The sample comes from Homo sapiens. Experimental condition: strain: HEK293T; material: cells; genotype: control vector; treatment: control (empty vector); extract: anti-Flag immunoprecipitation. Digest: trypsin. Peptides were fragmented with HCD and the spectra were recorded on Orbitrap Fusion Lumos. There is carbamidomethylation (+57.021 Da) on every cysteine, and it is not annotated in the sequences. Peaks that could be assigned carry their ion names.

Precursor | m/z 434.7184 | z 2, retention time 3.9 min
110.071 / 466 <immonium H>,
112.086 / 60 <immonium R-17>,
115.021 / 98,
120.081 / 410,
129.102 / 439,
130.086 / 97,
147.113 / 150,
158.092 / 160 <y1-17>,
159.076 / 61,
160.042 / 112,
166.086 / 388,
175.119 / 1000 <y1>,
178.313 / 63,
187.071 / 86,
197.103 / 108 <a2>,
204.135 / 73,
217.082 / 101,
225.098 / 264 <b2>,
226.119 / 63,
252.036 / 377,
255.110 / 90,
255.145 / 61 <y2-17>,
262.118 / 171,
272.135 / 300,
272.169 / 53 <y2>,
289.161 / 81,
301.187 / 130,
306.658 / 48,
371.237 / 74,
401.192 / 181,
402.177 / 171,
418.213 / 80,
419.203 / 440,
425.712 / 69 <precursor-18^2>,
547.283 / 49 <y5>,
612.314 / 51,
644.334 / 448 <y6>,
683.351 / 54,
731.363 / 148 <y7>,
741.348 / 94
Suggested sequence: HSPSTSPR 99%
Molecular formula: C35H57N13O13
Error: +2.7 ppm
Share of listed intensity explained: 39%
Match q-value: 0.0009
Protein: Nuclear factor of activated T-cells, cytoplasmic 1 (NFATC1, O95644)
Organism: Homo sapiens
Observed mass: 867.422 Da
Order not shown by the fragments: S4-S6